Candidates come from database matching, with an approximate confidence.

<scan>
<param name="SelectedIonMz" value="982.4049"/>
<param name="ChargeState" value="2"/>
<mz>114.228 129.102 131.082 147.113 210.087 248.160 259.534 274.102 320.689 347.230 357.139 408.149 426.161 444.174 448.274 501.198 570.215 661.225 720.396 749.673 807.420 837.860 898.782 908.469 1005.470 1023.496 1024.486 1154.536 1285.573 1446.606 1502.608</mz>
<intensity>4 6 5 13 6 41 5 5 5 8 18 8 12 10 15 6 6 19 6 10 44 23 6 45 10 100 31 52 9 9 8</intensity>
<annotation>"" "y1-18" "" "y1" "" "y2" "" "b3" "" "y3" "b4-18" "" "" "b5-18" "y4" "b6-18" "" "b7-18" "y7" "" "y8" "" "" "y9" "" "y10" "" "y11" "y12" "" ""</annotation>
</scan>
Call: ESGTSGC(+57.02)MMDTSGTNTVTK
Estimated probability: 99%
Runners-up: none close
PTMs: carbamidomethylation on C7 | Molecular formula: C74H126N22O34S3 | Matched intensity: 73% | Bonds covered: 11 of 18 | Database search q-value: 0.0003 | Protein: Variant surface glycoprotein MITAT 1.2 (P26332) | Species: Trypanosoma brucei | Residues the ladder does not order: E1-G3, T4-C7, G13-N15

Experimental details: Sample source (organism): Trypanosoma brucei. Recorded for this sample: material: cells; time: bloodstream form. The peptides come from proteins digested with trypsin. The measurements were made on Q Exactive. Fragment peaks have been charge-reduced to 1+ wherever their charge could be determined.